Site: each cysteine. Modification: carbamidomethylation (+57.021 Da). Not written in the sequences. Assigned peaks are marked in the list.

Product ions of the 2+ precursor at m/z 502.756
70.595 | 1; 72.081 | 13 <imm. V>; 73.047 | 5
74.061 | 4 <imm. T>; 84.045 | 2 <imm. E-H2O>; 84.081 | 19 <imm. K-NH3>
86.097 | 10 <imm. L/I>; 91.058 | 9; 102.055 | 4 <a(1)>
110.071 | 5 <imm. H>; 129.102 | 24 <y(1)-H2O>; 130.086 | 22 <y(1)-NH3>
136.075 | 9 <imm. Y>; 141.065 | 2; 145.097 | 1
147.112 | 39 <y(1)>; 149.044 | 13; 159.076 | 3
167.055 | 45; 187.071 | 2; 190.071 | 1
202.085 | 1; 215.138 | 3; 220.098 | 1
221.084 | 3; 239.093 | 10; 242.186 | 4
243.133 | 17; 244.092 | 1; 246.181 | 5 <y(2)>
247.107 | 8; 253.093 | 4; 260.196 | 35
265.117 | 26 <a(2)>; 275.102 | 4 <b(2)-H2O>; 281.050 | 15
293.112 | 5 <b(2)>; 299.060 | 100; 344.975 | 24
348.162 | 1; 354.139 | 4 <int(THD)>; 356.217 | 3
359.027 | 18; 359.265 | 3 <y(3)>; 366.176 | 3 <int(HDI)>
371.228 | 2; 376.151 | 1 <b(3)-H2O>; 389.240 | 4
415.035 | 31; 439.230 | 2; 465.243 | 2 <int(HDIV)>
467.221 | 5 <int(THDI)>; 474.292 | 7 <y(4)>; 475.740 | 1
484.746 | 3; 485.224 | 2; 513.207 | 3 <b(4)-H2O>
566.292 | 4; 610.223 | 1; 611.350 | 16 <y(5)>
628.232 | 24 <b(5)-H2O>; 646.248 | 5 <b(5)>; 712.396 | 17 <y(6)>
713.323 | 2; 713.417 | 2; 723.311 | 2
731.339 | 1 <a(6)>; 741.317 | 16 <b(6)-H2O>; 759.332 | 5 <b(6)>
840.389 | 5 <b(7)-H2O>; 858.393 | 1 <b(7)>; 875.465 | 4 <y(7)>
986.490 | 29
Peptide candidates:
1. EYTHDIVK (prob. 0.99)
Chemical formula: C45H69N11O15; Monoisotopic mass: 1003.4975 Da; Share of listed intensity explained: 43%; Backbone bonds with an ion: 7 of 7; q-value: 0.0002

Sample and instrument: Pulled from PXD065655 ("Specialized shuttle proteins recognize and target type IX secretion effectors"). The sample was taken from Flavobacterium johnsoniae. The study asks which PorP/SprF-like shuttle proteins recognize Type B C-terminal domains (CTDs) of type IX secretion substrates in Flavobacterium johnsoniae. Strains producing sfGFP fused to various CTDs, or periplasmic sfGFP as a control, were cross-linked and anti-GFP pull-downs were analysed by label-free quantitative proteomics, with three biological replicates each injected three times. Sample details: strain: CJ1827 (streptomycin-resistant derivative of ATCC 17061); material: cell lysate; medium: Casitone Yeast Extract (CYE); extract: anti-GFP co-immunoprecipitation after DSSO cross-linking. The digesting enzyme was trypsin. The spectra were recorded on Q Exactive Plus. The software merged each recognised isotope cluster into one peak at charge 1.